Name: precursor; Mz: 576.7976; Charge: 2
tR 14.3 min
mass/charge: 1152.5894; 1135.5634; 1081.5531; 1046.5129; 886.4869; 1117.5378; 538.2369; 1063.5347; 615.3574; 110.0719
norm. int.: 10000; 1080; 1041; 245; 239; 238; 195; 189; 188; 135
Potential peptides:
1. HERDRQLQA: probable, 90%
Monoisotopic mass: 1151.5796 Da | Error: +0.9 ppm | Species: Homo sapiens | Measured neutral mass: 1151.581 Da | Residues whose order the peaks leave open: H1-E2, R3-D4, R5-Q8
Matched peaks:
615.3574 y(5)
886.4869 y(7)
538.2369 b(4)
1063.5347 b(8)
1046.5129 b(8)-NH3
1152.5894 p
110.0719 H immonium

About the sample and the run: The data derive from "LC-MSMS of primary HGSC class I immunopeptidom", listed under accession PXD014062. The specimen is from Homo sapiens. Recorded for this sample: material: ovarian tumor tissue; clinical group: high-grade serous ovarian carcinoma; extract: MHC class I immunoprecipitated peptides (W6/32). Enzyme field: none; sample not digested. The instrument used was Q Exactive HF.